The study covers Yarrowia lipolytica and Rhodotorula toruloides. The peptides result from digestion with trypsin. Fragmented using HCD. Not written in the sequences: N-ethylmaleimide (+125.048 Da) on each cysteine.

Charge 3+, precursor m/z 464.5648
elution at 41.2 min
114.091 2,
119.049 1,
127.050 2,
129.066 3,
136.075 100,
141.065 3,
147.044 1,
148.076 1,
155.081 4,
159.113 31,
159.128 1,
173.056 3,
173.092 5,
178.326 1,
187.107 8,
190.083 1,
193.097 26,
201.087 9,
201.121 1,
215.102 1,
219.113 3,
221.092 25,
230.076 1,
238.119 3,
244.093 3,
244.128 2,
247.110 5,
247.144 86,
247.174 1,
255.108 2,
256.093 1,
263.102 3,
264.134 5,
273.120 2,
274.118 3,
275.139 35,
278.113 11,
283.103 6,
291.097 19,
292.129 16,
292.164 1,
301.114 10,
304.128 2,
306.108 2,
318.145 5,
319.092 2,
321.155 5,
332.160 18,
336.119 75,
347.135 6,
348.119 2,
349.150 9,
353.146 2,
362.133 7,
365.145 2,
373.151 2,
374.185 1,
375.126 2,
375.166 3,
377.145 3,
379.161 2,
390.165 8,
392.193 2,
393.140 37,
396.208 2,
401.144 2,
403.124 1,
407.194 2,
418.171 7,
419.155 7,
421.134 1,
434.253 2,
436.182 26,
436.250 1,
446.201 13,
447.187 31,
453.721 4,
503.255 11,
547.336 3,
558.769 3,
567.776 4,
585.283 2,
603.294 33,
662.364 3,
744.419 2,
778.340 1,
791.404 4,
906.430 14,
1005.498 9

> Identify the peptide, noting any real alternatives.
SVAEVDEDLMRK
Posterior probability: 99%

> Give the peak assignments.
y10(2+) (603.294), a2 (159.113), y7 (906.430), y8(2+) (503.255), y8 (1005.498), b2 (187.107), y9(2+) (567.776), y6 (791.404), y7(2+) (453.721), y9-H2O(2+) (558.769), y4 (547.336), y5 (662.364), y6(2+) (396.208), y3 (434.253)

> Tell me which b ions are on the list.
b2.

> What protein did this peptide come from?
Ammonium-dependent carbamoyl phosphate synthetase (RHTO0S_01e12508g, A0A061AEN9, Rhodotorula toruloides), residues 556 to 567 (shared; other genes: 1).

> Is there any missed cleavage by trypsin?
Yes: after R11 (1 in all).

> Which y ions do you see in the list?
y3, y4, y5, y6, y7, y8, y9 and y10.